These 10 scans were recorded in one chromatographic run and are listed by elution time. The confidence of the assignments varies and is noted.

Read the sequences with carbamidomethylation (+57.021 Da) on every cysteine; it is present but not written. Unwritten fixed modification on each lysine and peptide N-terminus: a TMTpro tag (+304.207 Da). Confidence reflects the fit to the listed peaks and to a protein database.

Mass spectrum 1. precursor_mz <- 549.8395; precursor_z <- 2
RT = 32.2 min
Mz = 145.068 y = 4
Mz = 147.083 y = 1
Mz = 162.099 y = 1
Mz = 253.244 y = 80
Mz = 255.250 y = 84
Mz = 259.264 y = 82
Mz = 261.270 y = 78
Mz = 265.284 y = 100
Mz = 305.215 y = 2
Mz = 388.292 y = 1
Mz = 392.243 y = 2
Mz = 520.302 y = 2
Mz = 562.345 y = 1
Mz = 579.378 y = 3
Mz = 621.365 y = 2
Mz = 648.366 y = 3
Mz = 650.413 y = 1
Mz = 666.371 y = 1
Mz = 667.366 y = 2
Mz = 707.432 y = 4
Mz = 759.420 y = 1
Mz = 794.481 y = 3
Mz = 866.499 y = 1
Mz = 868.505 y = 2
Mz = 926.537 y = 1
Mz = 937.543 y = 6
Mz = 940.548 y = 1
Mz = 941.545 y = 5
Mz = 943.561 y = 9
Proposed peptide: no peptide assigned

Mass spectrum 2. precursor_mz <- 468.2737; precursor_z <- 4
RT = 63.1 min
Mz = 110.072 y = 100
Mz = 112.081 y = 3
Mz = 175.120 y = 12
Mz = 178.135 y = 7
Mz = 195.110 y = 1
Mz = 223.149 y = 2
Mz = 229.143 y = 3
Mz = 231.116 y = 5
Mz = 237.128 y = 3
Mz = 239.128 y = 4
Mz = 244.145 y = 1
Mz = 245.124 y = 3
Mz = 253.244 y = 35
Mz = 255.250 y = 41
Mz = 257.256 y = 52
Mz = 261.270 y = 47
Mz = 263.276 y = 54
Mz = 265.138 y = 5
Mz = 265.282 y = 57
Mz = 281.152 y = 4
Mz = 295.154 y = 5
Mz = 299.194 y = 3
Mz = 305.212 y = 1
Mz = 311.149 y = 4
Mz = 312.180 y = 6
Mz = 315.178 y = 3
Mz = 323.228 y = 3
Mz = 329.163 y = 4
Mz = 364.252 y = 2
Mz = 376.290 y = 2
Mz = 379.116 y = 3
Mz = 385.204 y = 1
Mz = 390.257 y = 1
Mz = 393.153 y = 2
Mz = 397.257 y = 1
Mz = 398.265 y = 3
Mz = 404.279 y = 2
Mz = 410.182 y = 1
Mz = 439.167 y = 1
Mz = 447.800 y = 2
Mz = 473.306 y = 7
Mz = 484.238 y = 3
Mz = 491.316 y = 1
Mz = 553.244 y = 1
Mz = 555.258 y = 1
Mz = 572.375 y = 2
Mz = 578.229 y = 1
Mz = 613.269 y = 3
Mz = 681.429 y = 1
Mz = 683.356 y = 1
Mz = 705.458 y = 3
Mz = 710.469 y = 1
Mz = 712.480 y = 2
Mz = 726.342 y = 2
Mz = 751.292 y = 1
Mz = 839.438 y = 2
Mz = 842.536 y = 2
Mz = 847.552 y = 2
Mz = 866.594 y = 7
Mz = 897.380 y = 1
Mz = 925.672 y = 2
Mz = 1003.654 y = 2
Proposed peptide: no reliable match

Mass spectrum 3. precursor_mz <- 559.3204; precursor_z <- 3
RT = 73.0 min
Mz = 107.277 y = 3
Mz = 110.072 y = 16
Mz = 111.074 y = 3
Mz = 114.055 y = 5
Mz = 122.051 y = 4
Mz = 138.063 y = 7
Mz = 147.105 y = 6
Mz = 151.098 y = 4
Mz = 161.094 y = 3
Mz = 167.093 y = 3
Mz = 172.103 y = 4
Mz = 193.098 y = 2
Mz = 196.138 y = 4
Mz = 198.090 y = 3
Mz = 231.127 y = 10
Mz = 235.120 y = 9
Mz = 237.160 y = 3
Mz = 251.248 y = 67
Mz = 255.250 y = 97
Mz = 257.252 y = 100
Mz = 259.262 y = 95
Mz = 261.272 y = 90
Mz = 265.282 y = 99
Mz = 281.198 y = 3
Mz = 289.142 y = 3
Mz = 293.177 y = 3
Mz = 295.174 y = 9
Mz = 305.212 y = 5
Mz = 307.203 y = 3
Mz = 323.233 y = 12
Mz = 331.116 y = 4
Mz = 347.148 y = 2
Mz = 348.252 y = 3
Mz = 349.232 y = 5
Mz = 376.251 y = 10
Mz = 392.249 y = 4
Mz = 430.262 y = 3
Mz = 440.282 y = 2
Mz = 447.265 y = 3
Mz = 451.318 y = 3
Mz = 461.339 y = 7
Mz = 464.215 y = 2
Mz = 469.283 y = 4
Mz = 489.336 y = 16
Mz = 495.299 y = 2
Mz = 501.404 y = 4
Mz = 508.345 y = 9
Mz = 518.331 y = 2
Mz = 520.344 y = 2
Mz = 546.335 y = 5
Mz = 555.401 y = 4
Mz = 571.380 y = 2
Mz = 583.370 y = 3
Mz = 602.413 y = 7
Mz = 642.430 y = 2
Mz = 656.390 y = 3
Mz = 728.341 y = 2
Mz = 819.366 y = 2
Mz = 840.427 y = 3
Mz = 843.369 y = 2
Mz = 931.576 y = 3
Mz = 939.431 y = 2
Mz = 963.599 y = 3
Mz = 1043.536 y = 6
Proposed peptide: ALIPHCGDGK
Chance of being right: 50%
Fragment annotation: y1 = 451.32, y2 = 508.35, y5 = 840.43, b1 = 376.25, b2 = 489.34, b3 = 602.41, a1 = 348.25, a2 = 461.34, imm(H) = 110.07, intact tag = 305.21, imm(H) 13C = 111.07

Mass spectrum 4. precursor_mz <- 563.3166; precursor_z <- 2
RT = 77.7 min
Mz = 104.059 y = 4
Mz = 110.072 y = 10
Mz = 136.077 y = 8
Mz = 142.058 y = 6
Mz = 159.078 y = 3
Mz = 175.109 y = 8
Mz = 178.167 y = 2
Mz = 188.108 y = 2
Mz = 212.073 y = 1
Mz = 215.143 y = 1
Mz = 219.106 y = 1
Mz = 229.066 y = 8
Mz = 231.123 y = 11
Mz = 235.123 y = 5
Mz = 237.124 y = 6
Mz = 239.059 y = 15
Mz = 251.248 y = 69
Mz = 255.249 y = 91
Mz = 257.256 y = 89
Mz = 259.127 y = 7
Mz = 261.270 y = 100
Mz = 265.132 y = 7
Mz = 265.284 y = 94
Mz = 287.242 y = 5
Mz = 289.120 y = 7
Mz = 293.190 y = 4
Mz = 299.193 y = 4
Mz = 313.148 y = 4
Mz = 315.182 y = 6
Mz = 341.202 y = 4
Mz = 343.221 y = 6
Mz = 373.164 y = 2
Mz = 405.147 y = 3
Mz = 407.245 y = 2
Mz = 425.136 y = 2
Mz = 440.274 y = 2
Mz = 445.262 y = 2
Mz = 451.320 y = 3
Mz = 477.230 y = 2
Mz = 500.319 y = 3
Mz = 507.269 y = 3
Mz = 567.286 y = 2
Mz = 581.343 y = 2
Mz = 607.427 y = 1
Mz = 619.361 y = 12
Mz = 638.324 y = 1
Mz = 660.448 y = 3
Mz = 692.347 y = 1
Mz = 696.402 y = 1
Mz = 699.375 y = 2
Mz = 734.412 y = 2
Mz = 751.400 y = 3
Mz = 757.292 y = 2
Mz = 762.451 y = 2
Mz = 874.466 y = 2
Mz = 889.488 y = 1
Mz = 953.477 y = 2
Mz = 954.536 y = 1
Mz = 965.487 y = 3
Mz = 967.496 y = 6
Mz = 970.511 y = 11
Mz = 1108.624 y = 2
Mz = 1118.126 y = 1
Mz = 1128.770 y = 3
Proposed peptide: unassigned

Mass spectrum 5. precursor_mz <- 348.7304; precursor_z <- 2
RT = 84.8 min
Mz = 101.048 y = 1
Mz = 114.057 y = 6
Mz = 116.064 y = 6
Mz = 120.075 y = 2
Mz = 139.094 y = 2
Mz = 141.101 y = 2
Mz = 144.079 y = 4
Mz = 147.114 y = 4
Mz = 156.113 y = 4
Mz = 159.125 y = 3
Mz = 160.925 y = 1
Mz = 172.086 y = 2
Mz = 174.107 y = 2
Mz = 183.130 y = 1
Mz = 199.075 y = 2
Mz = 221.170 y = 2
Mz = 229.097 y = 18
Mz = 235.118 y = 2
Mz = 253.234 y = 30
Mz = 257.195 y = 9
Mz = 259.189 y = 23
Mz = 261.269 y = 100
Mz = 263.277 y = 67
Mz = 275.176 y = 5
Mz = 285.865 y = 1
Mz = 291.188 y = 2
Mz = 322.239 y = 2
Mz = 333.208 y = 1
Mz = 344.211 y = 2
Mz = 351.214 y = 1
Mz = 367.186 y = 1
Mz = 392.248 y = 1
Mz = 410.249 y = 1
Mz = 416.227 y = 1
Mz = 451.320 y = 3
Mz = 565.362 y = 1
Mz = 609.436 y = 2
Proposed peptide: unknown

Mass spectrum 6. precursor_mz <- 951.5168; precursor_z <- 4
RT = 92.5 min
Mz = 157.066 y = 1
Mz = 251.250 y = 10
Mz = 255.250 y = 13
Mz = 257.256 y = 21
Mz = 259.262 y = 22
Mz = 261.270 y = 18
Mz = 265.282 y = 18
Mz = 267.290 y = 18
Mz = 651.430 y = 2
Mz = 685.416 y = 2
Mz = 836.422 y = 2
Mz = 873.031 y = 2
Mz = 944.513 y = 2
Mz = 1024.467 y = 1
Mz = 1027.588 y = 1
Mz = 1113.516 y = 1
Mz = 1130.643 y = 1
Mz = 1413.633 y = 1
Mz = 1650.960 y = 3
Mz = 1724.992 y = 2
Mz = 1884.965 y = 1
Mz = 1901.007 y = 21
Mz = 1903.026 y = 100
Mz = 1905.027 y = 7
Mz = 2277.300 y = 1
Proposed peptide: unassigned

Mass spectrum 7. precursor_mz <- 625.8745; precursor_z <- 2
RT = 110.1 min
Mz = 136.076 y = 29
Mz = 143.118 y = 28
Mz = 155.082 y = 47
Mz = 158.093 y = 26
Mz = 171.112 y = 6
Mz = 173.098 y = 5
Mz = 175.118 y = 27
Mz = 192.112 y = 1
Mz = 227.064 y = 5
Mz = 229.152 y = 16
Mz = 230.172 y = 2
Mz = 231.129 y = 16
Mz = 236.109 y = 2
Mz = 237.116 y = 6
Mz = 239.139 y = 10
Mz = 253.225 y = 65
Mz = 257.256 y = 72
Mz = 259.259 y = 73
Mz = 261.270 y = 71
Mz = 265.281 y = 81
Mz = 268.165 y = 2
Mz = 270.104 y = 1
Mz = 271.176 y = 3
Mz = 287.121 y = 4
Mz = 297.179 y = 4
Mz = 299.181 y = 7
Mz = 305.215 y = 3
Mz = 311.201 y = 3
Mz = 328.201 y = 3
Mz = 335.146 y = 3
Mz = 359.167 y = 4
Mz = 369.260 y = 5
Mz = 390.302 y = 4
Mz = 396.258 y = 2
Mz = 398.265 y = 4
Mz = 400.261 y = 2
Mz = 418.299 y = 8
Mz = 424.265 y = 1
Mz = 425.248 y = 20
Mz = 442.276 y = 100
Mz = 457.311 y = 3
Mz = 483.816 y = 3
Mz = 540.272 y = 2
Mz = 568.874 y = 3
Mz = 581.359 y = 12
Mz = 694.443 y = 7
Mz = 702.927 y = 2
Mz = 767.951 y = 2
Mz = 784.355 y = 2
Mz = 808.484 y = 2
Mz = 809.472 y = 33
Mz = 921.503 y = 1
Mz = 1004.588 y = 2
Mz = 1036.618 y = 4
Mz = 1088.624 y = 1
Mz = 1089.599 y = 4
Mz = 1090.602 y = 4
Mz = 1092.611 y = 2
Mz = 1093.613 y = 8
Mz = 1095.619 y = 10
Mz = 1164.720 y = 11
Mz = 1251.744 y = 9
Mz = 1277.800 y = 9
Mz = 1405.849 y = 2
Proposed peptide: LYLDPGLR
Chance of being right: 50%
Fragment annotation: y1 = 175.12, y4 = 442.28, b1 = 418.30, b2 = 581.36, b3 = 694.44, b4 = 809.47, y1-NH3 = 158.09, y2-NH3 = 271.18, y3-NH3 = 328.20, y4-H2O = 424.27, y4-NH3 = 425.25, y5-NH3 = 540.27, a1 = 390.30, int PGL = 268.17, imm(Y) = 136.08, intact tag = 305.22

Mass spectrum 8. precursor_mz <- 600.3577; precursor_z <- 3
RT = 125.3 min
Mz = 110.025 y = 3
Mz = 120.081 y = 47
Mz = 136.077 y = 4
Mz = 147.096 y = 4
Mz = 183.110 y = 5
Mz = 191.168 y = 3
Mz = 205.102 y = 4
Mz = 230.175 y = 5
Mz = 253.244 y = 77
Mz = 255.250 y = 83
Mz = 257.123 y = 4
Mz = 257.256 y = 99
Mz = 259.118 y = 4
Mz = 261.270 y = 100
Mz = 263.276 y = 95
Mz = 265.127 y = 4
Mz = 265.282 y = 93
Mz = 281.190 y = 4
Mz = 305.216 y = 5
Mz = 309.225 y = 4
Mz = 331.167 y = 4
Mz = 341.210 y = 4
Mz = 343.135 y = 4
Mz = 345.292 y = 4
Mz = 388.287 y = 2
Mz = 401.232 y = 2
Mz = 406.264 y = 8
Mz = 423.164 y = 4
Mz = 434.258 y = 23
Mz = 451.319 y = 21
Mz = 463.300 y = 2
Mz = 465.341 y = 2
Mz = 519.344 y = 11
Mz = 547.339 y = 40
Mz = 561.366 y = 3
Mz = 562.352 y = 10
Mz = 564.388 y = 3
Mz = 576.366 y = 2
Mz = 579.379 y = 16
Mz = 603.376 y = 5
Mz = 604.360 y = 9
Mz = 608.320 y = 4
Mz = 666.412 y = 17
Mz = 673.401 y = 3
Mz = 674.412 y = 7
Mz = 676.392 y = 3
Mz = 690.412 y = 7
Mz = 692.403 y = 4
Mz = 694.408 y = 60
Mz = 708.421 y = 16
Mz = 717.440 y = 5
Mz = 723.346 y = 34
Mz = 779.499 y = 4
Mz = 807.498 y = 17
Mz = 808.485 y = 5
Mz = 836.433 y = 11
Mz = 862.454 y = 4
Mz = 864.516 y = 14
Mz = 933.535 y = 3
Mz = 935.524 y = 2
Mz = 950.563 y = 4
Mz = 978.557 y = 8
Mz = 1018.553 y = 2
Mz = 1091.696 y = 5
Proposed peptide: ELFLGNIEQK
Chance of being right: 99%
Calculated mass: 1798.0486 Da
Fragment annotation: y1 = 451.32, y2 = 579.38, y3 = 708.42, b1 = 434.26, b2 = 547.34, b3 = 694.41, b4 = 807.50, b5 = 864.52, b6 = 978.56, y2-H2O = 561.37, y2-NH3 = 562.35, y3-H2O = 690.41, b3-H2O = 676.39, a1 = 406.26, a2 = 519.34, a3 = 666.41, a4 = 779.50, a6 = 950.56, imm(F) = 120.08, intact tag = 305.22

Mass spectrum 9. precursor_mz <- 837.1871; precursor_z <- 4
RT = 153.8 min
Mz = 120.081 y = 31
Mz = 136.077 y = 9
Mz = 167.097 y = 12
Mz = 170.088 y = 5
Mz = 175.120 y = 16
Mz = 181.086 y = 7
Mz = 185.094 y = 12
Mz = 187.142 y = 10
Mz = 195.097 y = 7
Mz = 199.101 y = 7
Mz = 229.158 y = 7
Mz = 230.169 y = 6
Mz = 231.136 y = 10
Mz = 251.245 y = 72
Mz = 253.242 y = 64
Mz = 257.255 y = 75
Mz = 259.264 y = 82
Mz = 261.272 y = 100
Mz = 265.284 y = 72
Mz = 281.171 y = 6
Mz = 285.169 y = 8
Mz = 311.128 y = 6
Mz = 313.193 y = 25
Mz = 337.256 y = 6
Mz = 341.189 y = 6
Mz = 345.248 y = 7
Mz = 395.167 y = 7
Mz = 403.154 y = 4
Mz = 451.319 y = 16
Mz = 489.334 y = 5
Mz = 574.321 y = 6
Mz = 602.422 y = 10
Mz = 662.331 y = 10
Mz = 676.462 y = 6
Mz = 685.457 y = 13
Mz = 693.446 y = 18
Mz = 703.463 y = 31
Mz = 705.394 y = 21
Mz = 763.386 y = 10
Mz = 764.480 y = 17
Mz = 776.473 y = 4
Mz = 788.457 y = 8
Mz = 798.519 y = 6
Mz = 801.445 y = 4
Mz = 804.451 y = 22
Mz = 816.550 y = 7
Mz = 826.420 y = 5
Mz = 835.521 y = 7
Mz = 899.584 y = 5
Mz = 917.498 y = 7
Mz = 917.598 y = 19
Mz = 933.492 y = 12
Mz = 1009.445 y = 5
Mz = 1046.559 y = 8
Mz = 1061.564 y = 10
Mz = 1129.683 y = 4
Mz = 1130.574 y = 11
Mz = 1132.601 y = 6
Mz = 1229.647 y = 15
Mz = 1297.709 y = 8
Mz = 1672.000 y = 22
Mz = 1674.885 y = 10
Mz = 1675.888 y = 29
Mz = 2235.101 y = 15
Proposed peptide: not identified

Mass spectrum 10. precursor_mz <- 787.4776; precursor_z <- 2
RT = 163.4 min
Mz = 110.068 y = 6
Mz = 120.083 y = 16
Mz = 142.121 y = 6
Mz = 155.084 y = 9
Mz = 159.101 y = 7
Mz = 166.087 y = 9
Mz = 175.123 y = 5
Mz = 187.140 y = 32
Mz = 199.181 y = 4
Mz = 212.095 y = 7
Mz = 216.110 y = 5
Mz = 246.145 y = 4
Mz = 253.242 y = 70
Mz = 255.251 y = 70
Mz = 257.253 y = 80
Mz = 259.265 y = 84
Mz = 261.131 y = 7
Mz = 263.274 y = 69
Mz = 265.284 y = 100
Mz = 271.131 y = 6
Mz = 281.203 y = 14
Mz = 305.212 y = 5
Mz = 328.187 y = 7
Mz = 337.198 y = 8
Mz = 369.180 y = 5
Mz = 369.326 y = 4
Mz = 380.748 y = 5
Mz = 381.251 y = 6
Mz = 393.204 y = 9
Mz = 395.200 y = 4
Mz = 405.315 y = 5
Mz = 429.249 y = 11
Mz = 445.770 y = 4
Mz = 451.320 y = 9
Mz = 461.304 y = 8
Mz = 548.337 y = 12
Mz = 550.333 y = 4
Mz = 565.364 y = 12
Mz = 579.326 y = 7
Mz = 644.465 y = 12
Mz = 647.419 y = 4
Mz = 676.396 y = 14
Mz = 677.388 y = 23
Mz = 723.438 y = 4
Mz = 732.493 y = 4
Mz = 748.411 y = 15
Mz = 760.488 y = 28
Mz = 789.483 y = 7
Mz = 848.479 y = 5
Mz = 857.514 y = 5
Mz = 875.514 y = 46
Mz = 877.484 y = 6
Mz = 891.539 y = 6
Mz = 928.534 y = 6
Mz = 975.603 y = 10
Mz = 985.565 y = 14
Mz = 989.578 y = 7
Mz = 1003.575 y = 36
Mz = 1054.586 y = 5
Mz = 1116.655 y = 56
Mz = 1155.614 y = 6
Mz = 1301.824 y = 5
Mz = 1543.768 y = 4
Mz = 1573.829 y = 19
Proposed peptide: unidentified

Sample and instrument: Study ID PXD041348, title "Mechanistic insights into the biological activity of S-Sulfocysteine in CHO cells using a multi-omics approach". Source organism: Cricetulus griseus. Conditions of this sample: run type: fraction series; strain: CHO-K1 GS; material: cells; extract: tryptic peptides, high pH reversed-phase fraction; fraction: fraction 3. Protease for the digest: trypsin. The peptides were measured on timsTOF Pro.